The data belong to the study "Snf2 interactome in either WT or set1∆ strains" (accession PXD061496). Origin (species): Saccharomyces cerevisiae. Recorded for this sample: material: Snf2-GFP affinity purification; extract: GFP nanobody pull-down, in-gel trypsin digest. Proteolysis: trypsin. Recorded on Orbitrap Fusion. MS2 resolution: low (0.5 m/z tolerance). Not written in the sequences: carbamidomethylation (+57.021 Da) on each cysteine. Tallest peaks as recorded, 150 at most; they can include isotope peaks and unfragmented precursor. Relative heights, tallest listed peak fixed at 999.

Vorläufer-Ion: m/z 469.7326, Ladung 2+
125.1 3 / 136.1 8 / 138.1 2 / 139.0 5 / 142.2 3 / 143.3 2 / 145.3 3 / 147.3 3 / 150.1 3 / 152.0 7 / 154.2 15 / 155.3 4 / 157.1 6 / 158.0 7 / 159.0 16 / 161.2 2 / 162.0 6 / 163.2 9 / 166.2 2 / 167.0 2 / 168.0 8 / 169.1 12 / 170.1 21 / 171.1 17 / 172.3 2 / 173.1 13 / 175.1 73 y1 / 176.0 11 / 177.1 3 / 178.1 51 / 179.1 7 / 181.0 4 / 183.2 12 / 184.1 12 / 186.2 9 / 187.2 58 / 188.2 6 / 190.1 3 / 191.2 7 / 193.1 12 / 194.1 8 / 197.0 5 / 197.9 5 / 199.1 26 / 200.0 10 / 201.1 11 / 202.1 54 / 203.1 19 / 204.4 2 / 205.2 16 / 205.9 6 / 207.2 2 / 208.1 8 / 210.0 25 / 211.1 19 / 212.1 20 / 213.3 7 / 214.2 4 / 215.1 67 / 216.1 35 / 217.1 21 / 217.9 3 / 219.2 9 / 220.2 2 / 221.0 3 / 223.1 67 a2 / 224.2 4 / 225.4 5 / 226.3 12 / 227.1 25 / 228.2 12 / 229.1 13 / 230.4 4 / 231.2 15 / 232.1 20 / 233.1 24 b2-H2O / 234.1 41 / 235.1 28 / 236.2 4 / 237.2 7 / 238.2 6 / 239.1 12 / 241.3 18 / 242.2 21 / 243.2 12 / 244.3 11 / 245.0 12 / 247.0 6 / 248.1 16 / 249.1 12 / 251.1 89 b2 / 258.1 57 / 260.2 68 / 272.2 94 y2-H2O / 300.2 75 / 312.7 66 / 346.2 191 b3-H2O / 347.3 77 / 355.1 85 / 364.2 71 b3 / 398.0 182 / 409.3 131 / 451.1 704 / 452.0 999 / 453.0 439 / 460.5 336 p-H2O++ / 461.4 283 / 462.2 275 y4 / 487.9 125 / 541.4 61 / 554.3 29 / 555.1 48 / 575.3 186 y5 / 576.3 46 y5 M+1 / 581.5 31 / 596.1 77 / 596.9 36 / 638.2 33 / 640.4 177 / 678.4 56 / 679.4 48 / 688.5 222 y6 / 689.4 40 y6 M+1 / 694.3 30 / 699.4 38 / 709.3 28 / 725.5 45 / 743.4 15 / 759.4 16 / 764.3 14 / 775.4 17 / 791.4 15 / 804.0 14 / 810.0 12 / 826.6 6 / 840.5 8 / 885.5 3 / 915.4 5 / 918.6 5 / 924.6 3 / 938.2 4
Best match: YSLLN[Deamidated]GDR [0.98]
Mods: deamidation on N5; Precursor mass error: +0.1 ppm; Bonds covered: 4 of 7; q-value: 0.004; Source protein: Coatomer subunit alpha (COP1, P53622); Precursor neutral mass: 937.451 Da; Order not shown by the fragments: Y1-S2, N5-D7